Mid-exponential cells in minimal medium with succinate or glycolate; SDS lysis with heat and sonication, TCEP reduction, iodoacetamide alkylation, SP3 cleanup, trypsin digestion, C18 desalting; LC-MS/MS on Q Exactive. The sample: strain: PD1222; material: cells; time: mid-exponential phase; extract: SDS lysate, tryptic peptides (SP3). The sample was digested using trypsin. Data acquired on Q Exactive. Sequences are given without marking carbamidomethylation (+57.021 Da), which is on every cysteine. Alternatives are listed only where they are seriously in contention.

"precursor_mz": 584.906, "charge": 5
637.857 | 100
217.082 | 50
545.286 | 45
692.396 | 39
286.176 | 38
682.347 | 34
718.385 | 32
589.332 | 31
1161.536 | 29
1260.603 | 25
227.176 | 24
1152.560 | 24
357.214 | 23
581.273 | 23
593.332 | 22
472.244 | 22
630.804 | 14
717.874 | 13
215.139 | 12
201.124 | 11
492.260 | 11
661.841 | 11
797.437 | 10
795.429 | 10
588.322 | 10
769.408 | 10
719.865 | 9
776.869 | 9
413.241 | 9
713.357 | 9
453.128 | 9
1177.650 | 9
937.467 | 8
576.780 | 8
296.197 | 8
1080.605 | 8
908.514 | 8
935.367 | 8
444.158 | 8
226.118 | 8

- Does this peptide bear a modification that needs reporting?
  No, none.

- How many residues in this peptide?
  It has 27 residues.

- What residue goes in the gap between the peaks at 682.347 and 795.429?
  The peaks are 113.082 apart, matching leucine or isoleucine (L/I) with residue mass 113.084.

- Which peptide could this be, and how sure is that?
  {"LLADHPAPGCEVLICPPATLIHPMAAR": 0.99}

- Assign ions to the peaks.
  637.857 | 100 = y12²⁺
217.082 | 50 = ?
545.286 | 45 = y5
692.396 | 39 = ?
286.176 | 38 = internal ATL
682.347 | 34 = y6
718.385 | 32 = b7
589.332 | 31 = y11²⁺
1161.536 | 29 = b11
1260.603 | 25 = b12
227.176 | 24 = b2
1152.560 | 24 = ?
357.214 | 23 = ?
581.273 | 23 = b11²⁺
593.332 | 22 = ?
472.244 | 22 = ?
630.804 | 14 = b12²⁺
717.874 | 13 = y13²⁺
215.139 | 12 = internal TL
201.124 | 11 = ?
492.260 | 11 = ?
661.841 | 11 = ?
797.437 | 10 = b8-H2O
795.429 | 10 = y7
588.322 | 10 = ?
769.408 | 10 = ?
719.865 | 9 = ?
776.869 | 9 = ?
413.241 | 9 = b4
713.357 | 9 = ?
453.128 | 9 = ?
1177.650 | 9 = y11
937.467 | 8 = ?
576.780 | 8 = ?
296.197 | 8 = ?
1080.605 | 8 = y10
908.514 | 8 = y8
935.367 | 8 = ?
444.158 | 8 = internal PGCE
226.118 | 8 = internal APG

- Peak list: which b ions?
  b2, b4, b7, b11 and b12.

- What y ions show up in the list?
  y5, y6, y7, y8, y10, y11, y12 and y13.

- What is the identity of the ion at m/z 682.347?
  m/z 682.347 is identified as y6, representing the last 6 residues (HPMAAR), charge 1+.

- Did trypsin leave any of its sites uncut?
  Missed sites: 0.